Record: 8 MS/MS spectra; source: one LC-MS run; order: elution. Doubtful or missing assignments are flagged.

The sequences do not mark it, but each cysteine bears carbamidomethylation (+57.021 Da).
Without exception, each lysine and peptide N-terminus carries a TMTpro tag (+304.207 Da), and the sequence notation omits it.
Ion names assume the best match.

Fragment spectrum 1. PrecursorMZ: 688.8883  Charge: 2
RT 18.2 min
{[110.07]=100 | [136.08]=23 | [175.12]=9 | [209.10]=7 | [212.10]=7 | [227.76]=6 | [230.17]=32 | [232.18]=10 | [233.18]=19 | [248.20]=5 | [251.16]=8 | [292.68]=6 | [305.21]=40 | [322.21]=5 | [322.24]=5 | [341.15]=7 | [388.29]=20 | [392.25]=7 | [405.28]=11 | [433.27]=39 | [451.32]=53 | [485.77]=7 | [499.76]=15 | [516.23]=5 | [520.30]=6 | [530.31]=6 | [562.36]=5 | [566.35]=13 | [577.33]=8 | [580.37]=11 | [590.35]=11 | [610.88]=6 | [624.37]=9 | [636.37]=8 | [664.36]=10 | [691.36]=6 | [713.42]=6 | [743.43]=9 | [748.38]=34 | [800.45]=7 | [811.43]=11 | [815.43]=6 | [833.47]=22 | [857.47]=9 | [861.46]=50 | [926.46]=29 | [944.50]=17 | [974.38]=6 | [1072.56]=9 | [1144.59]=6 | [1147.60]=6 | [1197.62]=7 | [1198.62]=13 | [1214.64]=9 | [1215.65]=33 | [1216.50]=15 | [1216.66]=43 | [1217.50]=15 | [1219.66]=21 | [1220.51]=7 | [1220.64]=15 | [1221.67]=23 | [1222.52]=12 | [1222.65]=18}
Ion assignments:
* 305.21 = cleaved tag
* 405.28 = a1
* 433.27 = b1
* 451.32 = y1
* 520.30 = b2
* 566.35 = y2
* 577.33 = b3
* 636.37 = a4
* 664.36 = b4
* 713.42 = y3
* 800.45 = y4
* 811.43 = b5
* 857.47 = y5
* 926.46 = b6
* 944.50 = y6
Match: QSGSFDK [firm]
Monoisotopic mass: 1375.7593 Da
Mass error: +2.0 ppm

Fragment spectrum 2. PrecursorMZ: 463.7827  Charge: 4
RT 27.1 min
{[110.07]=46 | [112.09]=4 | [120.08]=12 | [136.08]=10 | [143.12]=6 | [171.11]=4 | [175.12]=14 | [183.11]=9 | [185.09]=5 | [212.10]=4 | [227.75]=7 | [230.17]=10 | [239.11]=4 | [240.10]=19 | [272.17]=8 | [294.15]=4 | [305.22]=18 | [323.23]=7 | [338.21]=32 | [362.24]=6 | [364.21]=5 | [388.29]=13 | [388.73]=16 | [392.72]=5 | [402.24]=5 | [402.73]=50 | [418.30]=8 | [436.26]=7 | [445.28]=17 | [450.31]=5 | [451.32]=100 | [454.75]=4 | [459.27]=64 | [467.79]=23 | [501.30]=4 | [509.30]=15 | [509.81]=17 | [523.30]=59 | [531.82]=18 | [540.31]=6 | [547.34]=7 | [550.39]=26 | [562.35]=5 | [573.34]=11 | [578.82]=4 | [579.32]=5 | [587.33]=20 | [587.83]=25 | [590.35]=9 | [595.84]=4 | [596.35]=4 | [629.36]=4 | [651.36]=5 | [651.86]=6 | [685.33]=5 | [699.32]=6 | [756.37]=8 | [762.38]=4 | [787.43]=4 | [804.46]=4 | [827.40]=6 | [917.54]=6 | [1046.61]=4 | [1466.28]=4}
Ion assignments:
* 112.09 = imm. R-NH3
* 305.22 = cleaved tag
* 338.21 = b3^2+
* 402.73 = b4^2+
* 451.32 = y1
* 459.27 = b5^2+
* 467.79 = y5^2+
* 523.30 = b6^2+
* 550.39 = y2
* 578.82 = b7-NH3^2+
* 579.32 = b7-NH3^2+ 13C
* 587.33 = b7^2+
* 587.83 = b7^2+ 13C
* 651.36 = b8^2+
* 651.86 = b8^2+ 13C
* 787.43 = b4-NH3
* 804.46 = b4
* 917.54 = b5
Match: RVDELQQQVK selected as M+1 [firm]
Monoisotopic mass: 1850.0871 Da

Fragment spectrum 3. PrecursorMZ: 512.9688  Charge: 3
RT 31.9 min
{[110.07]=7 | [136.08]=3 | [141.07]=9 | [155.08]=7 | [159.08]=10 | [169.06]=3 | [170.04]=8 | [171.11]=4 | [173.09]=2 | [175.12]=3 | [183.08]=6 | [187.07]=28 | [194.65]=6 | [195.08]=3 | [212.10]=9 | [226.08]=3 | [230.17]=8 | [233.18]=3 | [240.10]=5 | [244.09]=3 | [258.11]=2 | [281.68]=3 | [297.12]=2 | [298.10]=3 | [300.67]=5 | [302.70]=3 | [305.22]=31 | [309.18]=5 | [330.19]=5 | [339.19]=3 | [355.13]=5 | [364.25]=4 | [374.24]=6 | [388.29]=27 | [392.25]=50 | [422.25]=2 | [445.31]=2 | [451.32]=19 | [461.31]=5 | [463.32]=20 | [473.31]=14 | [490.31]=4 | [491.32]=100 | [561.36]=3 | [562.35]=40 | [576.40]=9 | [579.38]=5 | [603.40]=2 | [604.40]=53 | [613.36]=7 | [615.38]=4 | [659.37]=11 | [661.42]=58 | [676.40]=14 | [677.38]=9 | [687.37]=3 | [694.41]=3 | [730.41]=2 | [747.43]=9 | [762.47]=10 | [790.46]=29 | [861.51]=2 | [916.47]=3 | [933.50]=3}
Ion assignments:
* 141.07 = int(AD[Dehydrated]-CO)
* 159.08 = int(GE-CO)
* 169.06 = int(AD[Dehydrated])
* 171.11 = int(LG)
* 187.07 = int(GE)
* 226.08 = int(D[Dehydrated]Q)
* 240.10 = int(GEA-H2O)
* 258.11 = int(GEA)
* 281.68 = y2-NH3^2+
* 297.12 = int(AD[Dehydrated]Q)
* 298.10 = int(EAD[Dehydrated])
* 305.22 = cleaved tag
* 330.19 = y3-NH3^2+
* 355.13 = int(GEAD[Dehydrated])
* 364.25 = a1
* 392.25 = b1
* 451.32 = y1
* 463.32 = a2
* 473.31 = b2-H2O
* 491.32 = b2
* 562.35 = y2-NH3
* 576.40 = a3
* 579.38 = y2
* 604.40 = b3
* 659.37 = y3-NH3
* 661.42 = b4
* 676.40 = y3
* 730.41 = y4-NH3
* 747.43 = y4
* 762.47 = a5
* 790.46 = b5
* 861.51 = b6
* 916.47 = y6-NH3
* 933.50 = y6
Match: SVLGEAD[Dehydrated]QK [good]
Monoisotopic mass: 1535.8805 Da
Mass error: +2.7 ppm

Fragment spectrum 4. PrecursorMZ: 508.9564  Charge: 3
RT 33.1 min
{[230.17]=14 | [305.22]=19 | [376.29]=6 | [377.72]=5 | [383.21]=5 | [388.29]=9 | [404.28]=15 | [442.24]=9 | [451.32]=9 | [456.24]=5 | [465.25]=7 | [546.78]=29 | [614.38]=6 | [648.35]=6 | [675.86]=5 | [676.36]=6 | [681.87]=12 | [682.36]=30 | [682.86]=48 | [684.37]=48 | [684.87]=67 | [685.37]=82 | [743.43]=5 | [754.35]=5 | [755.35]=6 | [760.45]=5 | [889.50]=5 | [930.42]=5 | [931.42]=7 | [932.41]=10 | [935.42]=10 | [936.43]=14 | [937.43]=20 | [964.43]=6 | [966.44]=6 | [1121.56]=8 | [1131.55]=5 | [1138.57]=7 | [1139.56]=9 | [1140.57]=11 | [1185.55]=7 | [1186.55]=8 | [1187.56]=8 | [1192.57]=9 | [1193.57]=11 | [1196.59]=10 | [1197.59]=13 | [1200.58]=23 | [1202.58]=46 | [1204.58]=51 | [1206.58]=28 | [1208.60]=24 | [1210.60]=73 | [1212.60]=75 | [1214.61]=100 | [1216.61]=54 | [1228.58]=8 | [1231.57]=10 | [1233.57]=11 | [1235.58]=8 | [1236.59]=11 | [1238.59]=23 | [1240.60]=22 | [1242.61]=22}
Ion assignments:
* 305.22 = cleaved tag
* 376.29 = a1
* 383.21 = y3^2+
* 404.28 = b1
* 451.32 = y1
* 614.38 = y2
* 743.43 = b4-NH3
* 760.45 = b4
Match: VINEEYK with a sodium ion in place of a proton (+21.982 Da); the site is not settled [tentative]

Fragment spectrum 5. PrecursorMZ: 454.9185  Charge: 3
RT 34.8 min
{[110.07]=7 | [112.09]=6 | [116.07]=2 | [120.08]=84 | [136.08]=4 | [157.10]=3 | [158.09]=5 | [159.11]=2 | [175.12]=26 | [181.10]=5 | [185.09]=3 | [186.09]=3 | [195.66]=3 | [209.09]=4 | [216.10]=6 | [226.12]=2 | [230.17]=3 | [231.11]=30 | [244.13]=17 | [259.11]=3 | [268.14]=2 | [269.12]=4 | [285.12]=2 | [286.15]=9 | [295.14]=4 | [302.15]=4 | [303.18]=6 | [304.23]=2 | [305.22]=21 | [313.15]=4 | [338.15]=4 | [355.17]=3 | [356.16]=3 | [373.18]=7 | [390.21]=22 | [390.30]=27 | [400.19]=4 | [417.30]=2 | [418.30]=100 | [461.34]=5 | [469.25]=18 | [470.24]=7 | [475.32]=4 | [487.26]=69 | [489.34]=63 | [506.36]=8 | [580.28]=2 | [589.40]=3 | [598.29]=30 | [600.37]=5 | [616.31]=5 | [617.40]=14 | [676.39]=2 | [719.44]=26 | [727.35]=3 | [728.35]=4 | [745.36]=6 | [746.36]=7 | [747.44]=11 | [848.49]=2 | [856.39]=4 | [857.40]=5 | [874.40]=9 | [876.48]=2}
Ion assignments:
* 112.09 = imm. R-NH3
* 120.08 = imm. F
* 157.10 = int(PS-CO)
* 158.09 = y1-NH3
* 175.12 = y1
* 185.09 = int(PS)
* 216.10 = int(SQ)
* 231.11 = int(Q[Ammonia-loss]F-CO)
* 244.13 = y4^2+
* 259.11 = int(Q[Ammonia-loss]F)
* 286.15 = y2-NH3
* 295.14 = int(PSQ-H2O)
* 303.18 = y2
* 305.22 = cleaved tag
* 313.15 = int(PSQ)
* 373.18 = y3-NH3
* 390.21 = y3
* 390.30 = a1
* 418.30 = b1
* 461.34 = a2
* 469.25 = y4-H2O
* 470.24 = y4-NH3
* 487.26 = y4
* 489.34 = b2
* 598.29 = y5-H2O
* 600.37 = b3
* 616.31 = y5
* 719.44 = a4
* 745.36 = y6-H2O
* 747.44 = b4
* 848.49 = a5
* 856.39 = y7-H2O
* 874.40 = y7
* 876.48 = b5
Match: LAQ[Ammonia-loss]FEPSQR [fair]

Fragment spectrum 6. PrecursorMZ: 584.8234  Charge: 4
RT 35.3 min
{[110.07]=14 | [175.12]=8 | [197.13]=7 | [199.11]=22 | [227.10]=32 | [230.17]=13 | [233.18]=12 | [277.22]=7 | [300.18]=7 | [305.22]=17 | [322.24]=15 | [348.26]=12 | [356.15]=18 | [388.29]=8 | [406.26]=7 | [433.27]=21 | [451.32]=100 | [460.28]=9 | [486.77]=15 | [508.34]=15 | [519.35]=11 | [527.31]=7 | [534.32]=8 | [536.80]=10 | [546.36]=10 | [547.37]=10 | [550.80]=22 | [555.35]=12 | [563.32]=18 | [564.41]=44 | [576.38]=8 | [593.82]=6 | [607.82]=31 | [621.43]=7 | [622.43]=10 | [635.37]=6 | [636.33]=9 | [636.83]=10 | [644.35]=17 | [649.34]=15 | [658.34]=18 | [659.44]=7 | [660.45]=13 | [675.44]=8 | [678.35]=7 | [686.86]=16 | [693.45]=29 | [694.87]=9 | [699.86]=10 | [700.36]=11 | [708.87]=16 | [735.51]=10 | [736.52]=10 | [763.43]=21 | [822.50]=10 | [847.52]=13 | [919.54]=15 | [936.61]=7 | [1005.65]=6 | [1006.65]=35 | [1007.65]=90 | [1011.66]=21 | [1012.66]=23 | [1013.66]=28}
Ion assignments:
* 305.22 = cleaved tag
* 356.15 = int(PEE)
* 451.32 = y1
* 460.28 = y5^2+
* 486.77 = b5^2+
* 550.80 = b6^2+
* 564.41 = y2
* 607.82 = b7^2+
* 649.34 = b8-H2O^2+
* 658.34 = b8^2+
* 675.44 = y3-H2O
* 693.45 = y3
* 699.86 = b9-H2O^2+
* 700.36 = b9-NH3^2+
* 708.87 = b9^2+
* 822.50 = y4
* 919.54 = y5
Match: RPNWNQNTTPEELK selected as M+1 [firm]
Monoisotopic mass: 2334.2577 Da

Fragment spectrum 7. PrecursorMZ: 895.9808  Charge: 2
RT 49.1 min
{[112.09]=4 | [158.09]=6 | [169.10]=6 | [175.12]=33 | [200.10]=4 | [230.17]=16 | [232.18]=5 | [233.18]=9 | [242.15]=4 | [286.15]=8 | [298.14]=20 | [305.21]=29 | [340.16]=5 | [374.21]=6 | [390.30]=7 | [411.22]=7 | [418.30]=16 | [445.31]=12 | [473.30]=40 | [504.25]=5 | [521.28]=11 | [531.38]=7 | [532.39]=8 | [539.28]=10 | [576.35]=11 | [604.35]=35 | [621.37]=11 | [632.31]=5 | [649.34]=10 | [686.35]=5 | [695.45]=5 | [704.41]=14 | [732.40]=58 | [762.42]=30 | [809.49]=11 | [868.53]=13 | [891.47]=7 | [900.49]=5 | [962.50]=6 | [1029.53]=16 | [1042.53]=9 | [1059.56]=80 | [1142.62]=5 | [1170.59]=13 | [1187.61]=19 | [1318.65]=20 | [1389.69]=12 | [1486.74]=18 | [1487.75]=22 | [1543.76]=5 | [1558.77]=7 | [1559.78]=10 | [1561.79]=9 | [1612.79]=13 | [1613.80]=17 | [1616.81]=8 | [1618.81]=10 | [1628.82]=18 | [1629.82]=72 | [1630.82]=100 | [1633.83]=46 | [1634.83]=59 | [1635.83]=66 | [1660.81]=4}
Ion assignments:
* 112.09 = imm. R-NH3
* 158.09 = y1-NH3
* 169.10 = int(PA)
* 175.12 = y1
* 200.10 = int(AQ)
* 242.15 = int(IQ)
* 286.15 = y2-NH3
* 298.14 = int(PAE)
* 305.21 = cleaved tag
* 374.21 = y3
* 411.22 = int(PAEI)
* 445.31 = a2
* 473.30 = b2
* 504.25 = y4-NH3
* 521.28 = y4
* 539.28 = int(PAEIQ)
* 576.35 = a3
* 604.35 = b3
* 632.31 = y5-NH3
* 649.34 = y5
* 686.35 = y12-H2O^2+
* 704.41 = a4
* 732.40 = b4
* 762.42 = y6
* 891.47 = y7
* 900.49 = b6
* 962.50 = y8
* 1029.53 = b7
* 1042.53 = y9-NH3
* 1059.56 = y9
* 1142.62 = b8
* 1170.59 = y10-NH3
* 1187.61 = y10
* 1318.65 = y11
* 1389.69 = y12
Match: PAMQPAEIQFAQR [firm]
Monoisotopic mass: 1789.9470 Da
Mass error: +0.0 ppm

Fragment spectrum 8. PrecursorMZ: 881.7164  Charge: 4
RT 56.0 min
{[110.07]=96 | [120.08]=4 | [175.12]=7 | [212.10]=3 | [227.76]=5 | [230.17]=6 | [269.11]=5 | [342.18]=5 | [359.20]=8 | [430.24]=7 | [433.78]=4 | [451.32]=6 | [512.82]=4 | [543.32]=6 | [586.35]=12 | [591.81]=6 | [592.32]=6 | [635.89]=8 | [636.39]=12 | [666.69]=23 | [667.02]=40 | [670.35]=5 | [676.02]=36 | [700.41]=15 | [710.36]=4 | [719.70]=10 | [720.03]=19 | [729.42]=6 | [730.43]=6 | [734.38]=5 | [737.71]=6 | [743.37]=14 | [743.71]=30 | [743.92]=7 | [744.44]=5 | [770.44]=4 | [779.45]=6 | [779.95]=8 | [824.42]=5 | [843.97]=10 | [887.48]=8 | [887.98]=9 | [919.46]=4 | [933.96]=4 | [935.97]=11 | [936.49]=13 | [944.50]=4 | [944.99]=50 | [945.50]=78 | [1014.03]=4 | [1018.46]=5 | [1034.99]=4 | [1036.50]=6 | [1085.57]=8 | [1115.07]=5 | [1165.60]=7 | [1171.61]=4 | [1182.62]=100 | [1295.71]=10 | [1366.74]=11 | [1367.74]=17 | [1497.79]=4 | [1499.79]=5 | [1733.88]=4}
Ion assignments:
* 110.07 = imm. H
* 120.08 = imm. F
* 175.12 = y1
* 212.10 = int(PGG)
* 269.11 = int(HM)
* 342.18 = y3-NH3
* 359.20 = y3
* 430.24 = y4
* 433.78 = b2^2+
* 512.82 = b4^2+
* 543.32 = y5
* 586.35 = b5^2+
* 591.81 = y12^2+
* 592.32 = y12^2+ 13C
* 635.89 = b6^2+
* 636.39 = b6^2+ 13C
* 676.02 = b13^3+
* 700.41 = b7^2+
* 719.70 = b14^3+
* 720.03 = b14^3+ 13C
* 729.42 = y7
* 730.43 = y7 13C
* 743.37 = b15^3+
* 743.71 = b15^3+ 13C
* 743.92 = b8^2+
* 770.44 = b9-H2O^2+
* 779.45 = b9^2+
* 779.95 = b9^2+ 13C
* 843.97 = b10^2+
* 887.48 = b11^2+
* 887.98 = b11^2+ 13C
* 936.49 = b12-NH3^2+
* 944.99 = b12^2+
* 945.50 = b12^2+ 13C
* 1085.57 = y11
* 1165.60 = y12-NH3
* 1182.62 = y12
* 1295.71 = y13
* 1366.74 = y14
* 1367.74 = y14 13C
* 1497.79 = y15
Match: KETGFVESAESDHMAIPGGNQSVLAPSR selected as M+1 [good]
Monoisotopic mass: 3521.8070 Da

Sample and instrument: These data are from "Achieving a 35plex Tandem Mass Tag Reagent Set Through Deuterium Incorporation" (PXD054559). The sample comes from Homo sapiens. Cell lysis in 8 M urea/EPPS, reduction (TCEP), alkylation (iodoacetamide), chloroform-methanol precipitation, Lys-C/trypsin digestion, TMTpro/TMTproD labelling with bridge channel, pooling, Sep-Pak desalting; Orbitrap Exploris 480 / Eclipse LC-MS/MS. Sample conditions: material: cells. The proteins had been digested by trypsin. The data were collected using HCD fragmentation.